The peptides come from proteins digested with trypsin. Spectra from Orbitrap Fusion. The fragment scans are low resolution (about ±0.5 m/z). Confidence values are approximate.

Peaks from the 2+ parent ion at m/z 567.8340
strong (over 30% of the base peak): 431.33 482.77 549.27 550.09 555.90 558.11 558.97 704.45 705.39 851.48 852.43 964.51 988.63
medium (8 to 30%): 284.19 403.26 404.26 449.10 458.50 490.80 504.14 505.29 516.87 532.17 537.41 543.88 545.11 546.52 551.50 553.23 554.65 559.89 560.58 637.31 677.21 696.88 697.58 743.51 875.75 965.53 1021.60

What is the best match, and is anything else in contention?
LGLFDMVLVK
Estimated confidence: 99%

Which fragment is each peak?
851.48 y7 | 704.45 y6 | 482.77 y8++ | 558.97 precursor-H2O++ | 852.43 y7 13C | 964.51 y8 | 988.63 b9 | 431.33 b4 | 705.39 y6 13C | 1021.60 y9 | 458.50 y4 | 403.26 a4 | 284.19 b3 | 965.53 y8 13C

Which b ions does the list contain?
b3, b4 and b9.

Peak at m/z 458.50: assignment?
m/z 458.50, ion y4, the last 4 residues (VLVK), charge 1+.

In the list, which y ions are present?
y4, y6, y7, y8 and y9.